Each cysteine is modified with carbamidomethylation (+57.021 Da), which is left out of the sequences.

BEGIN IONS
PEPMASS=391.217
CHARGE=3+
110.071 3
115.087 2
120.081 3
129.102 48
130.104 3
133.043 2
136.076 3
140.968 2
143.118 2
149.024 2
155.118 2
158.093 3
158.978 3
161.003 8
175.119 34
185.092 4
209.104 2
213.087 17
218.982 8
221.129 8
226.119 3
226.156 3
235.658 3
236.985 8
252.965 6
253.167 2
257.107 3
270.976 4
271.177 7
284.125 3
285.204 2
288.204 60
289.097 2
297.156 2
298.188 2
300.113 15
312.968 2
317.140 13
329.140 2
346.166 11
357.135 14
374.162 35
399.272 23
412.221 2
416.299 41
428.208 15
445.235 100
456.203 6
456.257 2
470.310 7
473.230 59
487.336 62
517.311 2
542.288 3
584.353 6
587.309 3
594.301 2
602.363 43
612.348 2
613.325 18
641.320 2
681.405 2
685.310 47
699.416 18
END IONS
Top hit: CRGVPDAKIR, probability 0.99
Theoretical neutral mass: 1170.6292 Da; Share of listed intensity explained: 77%; Cleavages seen: 8 of 9; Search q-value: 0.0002; From protein: Large ribosomal subunit protein uL16 (rpl-10L, Q09533); Taxon: Caenorhabditis elegans; Precursor neutral mass: 1170.629 Da; Termini: one end was not made by the enzyme; Order not fixed by the main ion series: C1-R2
What each peak is: 445.235 a4 | 487.336 y4 | 288.204 y2 | 473.230 b4 | 685.310 b6 | 602.363 y5 | 416.299 y3 | 374.162 b3 | 175.119 y1 | 399.272 y3-NH3 | 699.416 y6 | 213.087 int PD | 300.113 b2-NH3 | 357.135 b3-NH3 | 317.140 b2 | 346.166 a3 | 271.177 y2-NH3 | 470.310 y4-NH3 | 456.203 b4-NH3 | 584.353 y5-H2O | 185.092 int PD-CO | 284.125 int PDA | 158.093 y1-NH3 | 235.658 y4-NH3++ | 133.043 a1 | 681.405 y6-H2O | 412.221 int PDAK

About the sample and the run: Source organism: Caenorhabditis elegans. Recorded for this sample: strain: syp-4::ha(ie29); gfp::cosa-1(meIs8); genotype: HA-tagged SYP-4, GFP-tagged COSA-1; material: meiotic nuclei from germline; time: young adult (48 hours after L1); medium: peptone-enriched nematode growth medium with E. coli OP50; treatment: bait: anti-HA antibody (SYP-4::HA); extract: anti-HA immunoprecipitation, in-gel digestion. The sample was digested using chymotrypsin.